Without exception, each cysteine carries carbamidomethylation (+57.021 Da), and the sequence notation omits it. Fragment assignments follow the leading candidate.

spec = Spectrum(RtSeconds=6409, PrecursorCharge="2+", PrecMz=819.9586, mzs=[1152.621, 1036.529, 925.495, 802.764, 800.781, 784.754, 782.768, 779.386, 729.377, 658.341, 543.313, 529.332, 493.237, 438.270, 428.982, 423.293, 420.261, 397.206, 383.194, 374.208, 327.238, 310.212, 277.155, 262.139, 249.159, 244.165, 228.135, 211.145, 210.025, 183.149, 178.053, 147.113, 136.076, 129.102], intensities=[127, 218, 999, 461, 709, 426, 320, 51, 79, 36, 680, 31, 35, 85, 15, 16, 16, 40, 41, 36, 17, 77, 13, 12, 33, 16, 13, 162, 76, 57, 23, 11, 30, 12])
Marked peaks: 129.102 (y1-H2O) | 136.076 (imm(Y)) | 147.113 (y1) | 183.149 (int. PL-CO) | 211.145 (int. PL) | 228.135 (int. VQ) | 249.159 (a2) | 262.139 (y2) | 277.155 (b2) | 310.212 (int. PLV) | 374.208 (b3) | 383.194 (int. PVAD) | 397.206 (int. DPAL) | 438.270 (int. PLVQ) | 543.313 (y5) | 658.341 (y6) | 729.377 (y7) | 925.495 (y9) | 1036.529 (y10-NH3) | 1152.621 (y11)
Plausible peptides:
1. LYPLVQPVADPALDK (prob. 0.99)
Modified residues: none; Elemental formula: C77H123N17O22; Theoretical neutral mass: 1637.9029 Da; Explained intensity: 55%; Backbone bonds with an ion: 9 of 14; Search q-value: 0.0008; Taxon: Chlamydomonas reinhardtii; Measured neutral mass: 1637.903 Da; Cleavage: one end was not made by the enzyme; Order taken from the database: L1-Y2, V5-Q6, P7-V8, P11-L13

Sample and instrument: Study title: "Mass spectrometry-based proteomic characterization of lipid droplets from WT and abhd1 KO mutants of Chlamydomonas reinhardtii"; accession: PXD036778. The sample comes from Chlamydomonas reinhardtii. Recorded for this sample: material: isolated lipid droplets; treatment: nitrogen starvation; genotype: abhd1-1 knockout. Proteolysis: trypsin. Run on Q Exactive HF.